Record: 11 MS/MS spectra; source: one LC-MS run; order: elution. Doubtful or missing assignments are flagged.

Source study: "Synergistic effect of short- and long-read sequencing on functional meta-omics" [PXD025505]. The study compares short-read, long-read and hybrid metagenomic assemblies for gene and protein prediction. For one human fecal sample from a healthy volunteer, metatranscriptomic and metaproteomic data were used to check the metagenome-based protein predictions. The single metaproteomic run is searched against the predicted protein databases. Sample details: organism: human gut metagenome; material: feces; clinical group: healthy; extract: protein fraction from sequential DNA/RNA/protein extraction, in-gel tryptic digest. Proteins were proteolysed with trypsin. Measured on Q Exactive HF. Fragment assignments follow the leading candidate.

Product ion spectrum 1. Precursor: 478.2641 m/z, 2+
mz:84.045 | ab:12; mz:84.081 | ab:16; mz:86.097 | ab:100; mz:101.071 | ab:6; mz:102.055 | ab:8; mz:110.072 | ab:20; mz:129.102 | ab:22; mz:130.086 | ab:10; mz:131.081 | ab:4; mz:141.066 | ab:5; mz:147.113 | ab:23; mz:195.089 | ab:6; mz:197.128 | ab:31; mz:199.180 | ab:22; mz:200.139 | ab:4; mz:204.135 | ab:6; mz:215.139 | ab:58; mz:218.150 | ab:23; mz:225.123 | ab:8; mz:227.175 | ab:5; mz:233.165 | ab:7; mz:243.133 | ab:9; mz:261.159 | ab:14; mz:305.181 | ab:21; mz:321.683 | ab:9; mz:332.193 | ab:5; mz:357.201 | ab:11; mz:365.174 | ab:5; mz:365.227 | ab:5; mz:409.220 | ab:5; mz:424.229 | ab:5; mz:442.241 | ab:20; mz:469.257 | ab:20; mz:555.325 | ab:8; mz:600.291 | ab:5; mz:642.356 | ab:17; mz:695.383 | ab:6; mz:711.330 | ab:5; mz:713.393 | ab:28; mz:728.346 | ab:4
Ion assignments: 147.113 (y1 +K), 305.181 (y3 +GT), 442.241 (y4 +H), 555.325 (y5 +L), 642.356 (y6 +S), 321.683 (y6++), 713.393 (y7 +A), 357.201 (y7++), 243.133 (b2 +EL), 129.102 (y1-H2O), 130.086 (y1-NH3), 424.229 (y4-H2O), 695.383 (y7-H2O), 225.123 (b2-H2O), 102.055 (a1), 215.139 (a2), 469.257 (prec-H2O++), 195.089 (int. HG), 409.220 (int. ASLH), 84.045 (Imm-E-H2O), 84.081 (Imm-K-NH3), 86.097 (Imm-L/I), 110.072 (Imm-H)
First choice: ELASLHGTK
Match confidence: 95%
Modifications: none; Formula: C41H70N12O14; Error: +0.2 ppm; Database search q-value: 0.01

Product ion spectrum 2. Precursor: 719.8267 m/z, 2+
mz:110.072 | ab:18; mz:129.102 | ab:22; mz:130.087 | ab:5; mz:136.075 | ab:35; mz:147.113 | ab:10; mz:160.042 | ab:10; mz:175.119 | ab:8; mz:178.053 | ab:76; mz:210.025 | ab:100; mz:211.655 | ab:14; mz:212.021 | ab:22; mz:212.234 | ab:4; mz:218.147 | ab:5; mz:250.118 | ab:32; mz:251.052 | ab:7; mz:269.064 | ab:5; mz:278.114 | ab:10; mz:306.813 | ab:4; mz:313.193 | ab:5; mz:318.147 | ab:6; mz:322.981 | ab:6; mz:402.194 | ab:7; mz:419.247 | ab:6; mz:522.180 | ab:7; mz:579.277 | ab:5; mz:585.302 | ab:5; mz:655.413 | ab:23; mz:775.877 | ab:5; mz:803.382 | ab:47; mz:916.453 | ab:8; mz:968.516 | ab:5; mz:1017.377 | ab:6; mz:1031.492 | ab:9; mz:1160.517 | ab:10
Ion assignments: none
First choice: unknown

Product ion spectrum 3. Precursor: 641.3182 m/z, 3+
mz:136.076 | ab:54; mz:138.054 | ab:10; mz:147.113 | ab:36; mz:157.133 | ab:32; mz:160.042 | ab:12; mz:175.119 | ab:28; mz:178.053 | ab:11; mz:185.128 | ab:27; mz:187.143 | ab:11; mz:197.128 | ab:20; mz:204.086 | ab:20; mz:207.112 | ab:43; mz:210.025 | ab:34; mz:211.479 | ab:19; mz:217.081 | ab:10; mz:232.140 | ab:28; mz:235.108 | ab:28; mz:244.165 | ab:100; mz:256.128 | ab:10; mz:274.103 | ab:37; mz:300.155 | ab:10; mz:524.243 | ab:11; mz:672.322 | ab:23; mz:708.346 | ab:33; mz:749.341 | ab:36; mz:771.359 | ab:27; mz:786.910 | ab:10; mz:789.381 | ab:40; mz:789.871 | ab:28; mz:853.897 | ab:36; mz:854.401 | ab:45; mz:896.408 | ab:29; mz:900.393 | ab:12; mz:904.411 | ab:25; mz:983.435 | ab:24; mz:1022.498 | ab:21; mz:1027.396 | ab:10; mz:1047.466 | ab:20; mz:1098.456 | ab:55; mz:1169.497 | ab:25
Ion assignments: none
First choice: unknown

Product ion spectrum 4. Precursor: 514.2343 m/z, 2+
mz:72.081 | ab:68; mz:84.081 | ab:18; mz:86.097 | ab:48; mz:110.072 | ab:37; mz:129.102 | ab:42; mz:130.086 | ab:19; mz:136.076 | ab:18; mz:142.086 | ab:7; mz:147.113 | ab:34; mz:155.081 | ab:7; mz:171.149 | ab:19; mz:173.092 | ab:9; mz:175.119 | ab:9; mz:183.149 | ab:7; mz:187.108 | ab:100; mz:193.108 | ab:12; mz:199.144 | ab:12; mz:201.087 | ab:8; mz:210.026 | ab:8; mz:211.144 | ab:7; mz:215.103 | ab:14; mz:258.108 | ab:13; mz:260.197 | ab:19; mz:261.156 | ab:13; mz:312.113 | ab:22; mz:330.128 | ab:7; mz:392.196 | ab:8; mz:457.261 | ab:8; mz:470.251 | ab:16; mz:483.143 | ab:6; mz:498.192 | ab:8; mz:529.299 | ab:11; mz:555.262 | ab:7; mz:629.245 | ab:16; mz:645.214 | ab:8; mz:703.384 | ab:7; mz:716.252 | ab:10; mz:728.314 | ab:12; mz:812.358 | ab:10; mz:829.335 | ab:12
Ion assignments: none
First choice: unknown

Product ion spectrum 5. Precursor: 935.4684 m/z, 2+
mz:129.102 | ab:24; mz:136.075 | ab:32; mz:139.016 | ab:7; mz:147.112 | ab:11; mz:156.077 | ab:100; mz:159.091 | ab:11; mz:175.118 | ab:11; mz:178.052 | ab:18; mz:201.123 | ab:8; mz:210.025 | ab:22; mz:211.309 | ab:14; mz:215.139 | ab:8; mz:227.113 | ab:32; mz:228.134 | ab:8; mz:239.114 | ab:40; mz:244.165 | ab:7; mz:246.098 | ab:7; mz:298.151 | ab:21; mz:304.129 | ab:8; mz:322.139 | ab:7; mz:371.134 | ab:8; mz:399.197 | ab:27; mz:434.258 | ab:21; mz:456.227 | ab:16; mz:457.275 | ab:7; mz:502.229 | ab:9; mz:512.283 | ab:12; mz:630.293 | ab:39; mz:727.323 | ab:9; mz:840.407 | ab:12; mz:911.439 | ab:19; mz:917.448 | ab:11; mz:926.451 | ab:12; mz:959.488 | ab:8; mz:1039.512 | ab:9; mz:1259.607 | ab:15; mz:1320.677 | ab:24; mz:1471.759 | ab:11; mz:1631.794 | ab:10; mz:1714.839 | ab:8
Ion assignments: none
First choice: unassigned

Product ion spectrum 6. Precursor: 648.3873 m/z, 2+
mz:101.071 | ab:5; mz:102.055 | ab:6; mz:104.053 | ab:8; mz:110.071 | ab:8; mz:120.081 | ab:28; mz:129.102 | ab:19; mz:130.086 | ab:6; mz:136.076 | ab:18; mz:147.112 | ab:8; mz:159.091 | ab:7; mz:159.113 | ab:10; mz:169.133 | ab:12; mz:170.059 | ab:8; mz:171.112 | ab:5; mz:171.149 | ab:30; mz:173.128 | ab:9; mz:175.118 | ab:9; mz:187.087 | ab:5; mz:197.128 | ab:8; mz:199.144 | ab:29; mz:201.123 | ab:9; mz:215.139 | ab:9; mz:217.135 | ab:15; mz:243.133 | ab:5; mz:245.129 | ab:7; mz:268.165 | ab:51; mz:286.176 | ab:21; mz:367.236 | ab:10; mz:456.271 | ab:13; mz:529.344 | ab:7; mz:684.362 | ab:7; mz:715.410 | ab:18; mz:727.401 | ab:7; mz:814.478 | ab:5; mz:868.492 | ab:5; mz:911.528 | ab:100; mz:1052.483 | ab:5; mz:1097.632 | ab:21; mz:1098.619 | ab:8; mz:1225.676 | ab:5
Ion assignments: 175.118 (y1 +R), 529.344 (y5), 715.410 (y7 +GE), 814.478 (y8 +V), 911.528 (y9 +P), 456.271 (y9++), 1097.632 (y11 +SV), 199.144 (b2 +VV), 286.176 (b3 +S), 268.165 (b3-H2O), 367.236 (b4-H2O), 171.149 (a2), 169.133 (int. VP-CO), 171.112 (int. IG), 197.128 (int. VP), 102.055 (Imm-E)
First choice: VVSVPVGEALIGR
Match confidence: 99%
Modifications: none; Formula: C58H102N16O17; Error: -0.6 ppm; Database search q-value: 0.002

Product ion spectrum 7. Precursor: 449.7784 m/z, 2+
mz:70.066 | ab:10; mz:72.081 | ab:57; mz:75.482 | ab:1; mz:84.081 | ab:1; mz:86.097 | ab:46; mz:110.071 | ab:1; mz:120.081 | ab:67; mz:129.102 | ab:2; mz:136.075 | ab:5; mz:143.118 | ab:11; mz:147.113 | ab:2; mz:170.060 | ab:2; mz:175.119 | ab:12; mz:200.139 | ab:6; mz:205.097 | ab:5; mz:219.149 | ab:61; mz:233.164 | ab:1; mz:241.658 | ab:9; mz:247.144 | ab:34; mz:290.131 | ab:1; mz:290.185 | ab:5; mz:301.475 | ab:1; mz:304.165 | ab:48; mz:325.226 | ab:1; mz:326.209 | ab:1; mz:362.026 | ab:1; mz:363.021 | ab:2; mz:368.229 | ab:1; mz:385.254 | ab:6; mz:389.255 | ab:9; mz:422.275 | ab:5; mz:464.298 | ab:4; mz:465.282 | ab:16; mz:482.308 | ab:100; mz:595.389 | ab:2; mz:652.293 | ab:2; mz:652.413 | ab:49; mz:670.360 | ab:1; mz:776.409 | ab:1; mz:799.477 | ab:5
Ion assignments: 175.119 (y1 +R), 385.254 (y3 +PL), 482.308 (y4 +P), 241.658 (y4++), 595.389 (y5 +I), 652.413 (y6 +G), 799.477 (y7 +F), 247.144 (b2 +VF), 304.165 (b3 +G), 368.229 (y3-NH3), 464.298 (y4-H2O), 465.282 (y4-NH3), 219.149 (a2), 205.097 (int. FG), 70.066 (Imm-P), 72.081 (Imm-V), 86.097 (Imm-L/I), 120.081 (Imm-F)
First choice: VFGIPPLR
Match confidence: 95%
Modifications: none; Formula: C44H71N11O9; Error: -1.5 ppm; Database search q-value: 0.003

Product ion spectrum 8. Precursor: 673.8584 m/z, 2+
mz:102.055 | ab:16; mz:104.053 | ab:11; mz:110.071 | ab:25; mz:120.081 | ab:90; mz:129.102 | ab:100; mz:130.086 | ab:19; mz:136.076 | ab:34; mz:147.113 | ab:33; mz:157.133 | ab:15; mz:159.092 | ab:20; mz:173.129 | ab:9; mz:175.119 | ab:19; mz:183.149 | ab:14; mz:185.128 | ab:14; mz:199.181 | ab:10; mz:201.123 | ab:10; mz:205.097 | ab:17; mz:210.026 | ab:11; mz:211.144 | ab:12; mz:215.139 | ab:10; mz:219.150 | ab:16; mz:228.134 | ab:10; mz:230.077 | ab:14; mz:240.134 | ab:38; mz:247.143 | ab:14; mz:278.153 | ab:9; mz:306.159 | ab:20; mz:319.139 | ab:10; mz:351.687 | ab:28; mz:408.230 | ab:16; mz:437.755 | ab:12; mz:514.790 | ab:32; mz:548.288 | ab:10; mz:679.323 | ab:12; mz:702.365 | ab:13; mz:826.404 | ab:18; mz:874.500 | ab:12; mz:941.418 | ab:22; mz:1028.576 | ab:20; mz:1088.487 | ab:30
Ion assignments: none
First choice: not identified

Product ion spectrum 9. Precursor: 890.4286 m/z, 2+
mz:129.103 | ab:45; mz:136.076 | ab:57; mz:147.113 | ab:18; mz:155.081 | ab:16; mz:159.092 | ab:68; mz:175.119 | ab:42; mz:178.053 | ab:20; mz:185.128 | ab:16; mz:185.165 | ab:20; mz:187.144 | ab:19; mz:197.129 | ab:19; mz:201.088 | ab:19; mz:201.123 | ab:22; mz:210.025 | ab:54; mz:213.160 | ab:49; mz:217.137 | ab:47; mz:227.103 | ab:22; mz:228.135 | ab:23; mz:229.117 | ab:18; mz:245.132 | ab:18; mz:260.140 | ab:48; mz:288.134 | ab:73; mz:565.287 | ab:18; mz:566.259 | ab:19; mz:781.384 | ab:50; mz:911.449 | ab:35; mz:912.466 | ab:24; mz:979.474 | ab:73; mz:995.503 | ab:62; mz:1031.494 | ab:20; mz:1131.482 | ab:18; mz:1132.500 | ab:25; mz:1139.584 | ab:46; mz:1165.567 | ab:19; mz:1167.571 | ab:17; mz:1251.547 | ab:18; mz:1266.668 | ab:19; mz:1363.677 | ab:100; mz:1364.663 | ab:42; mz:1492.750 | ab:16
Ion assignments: 175.119 (y1 +R), 781.384 (y7), 995.503 (y9 +TI), 1363.677 (y13), 1492.750 (y14 +E), 288.134 (b2 +TW), 260.140 (a2), 159.092 (Imm-W)
First choice: TWEPGDVTIAFDSSVR
Match confidence: 70%

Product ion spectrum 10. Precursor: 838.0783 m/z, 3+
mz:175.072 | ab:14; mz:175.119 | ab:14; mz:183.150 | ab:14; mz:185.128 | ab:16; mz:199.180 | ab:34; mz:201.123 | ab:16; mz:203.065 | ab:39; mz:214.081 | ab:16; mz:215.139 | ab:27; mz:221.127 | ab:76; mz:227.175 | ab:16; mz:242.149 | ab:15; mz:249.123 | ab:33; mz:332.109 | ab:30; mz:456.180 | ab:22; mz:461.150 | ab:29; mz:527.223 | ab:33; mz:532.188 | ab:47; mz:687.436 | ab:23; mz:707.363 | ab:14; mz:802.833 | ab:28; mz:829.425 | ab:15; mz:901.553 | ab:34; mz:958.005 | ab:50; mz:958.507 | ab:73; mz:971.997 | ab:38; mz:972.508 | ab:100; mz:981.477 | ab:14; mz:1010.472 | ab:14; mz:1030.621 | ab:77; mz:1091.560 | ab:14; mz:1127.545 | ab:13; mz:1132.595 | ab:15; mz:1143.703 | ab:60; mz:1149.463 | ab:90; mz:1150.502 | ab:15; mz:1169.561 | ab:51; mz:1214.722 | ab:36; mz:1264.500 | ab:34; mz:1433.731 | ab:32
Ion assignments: none
First choice: no confident match

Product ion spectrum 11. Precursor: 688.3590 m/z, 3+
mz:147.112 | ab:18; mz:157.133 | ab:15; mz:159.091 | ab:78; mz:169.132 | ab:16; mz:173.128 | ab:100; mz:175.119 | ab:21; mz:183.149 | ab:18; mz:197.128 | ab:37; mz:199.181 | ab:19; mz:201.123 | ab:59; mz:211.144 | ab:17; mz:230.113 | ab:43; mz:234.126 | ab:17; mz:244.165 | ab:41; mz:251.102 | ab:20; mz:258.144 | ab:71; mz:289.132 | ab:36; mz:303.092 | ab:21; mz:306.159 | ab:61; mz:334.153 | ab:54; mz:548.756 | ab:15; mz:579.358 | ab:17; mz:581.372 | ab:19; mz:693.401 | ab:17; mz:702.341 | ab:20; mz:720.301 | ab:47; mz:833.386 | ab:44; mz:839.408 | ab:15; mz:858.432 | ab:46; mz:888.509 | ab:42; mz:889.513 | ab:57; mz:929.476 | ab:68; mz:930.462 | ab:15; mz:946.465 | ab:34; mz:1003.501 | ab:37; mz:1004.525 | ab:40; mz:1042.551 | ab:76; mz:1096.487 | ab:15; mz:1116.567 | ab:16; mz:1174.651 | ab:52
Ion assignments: none
First choice: no reliable match